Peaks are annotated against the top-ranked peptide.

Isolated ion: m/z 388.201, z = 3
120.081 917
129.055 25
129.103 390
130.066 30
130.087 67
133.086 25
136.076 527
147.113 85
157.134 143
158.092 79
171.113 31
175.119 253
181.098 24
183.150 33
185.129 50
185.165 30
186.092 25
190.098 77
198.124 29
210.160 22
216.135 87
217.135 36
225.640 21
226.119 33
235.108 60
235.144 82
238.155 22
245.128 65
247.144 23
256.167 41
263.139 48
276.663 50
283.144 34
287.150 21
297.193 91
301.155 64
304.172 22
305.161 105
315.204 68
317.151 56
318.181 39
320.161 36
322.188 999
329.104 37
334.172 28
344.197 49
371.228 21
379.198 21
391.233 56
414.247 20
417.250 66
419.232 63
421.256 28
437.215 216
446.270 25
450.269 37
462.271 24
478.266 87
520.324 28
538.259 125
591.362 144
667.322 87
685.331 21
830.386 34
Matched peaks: imm. F 120.081, imm. Y 136.076, y(1)-NH3 158.092, y(1) 175.119, b(2)-H2O 198.124, b(2) 216.135, internal VY-CO 235.144, internal VY 263.139, b(3)-H2O 297.193, y(2)-NH3 305.161, b(3) 315.204, y(2) 322.188, internal KVY 391.233, y(3) 437.215, a(4) 450.269, b(4) 478.266, y(4) 538.259, y(5)-H2O 667.322, y(5) 685.331, y(6)-H2O 830.386
Proposed sequence: SKVYFTDFR [0.99]
Modified residues: none
Formula: C55H79N13O15
Calculated mass: 1161.5819 Da
Bond coverage: 7 of 8
Neutral mass: 1161.581 Da
Residues whose order the peaks leave open: S1-K2

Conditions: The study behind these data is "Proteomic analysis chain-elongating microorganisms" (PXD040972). Sample details: organism: Clostridium kluyveri-dominated enrichment culture; material: cell pellet; medium: mineral medium. Proteins were proteolysed with trypsin. Fragmentation was carried out by HCD, with Q Exactive as the instrument.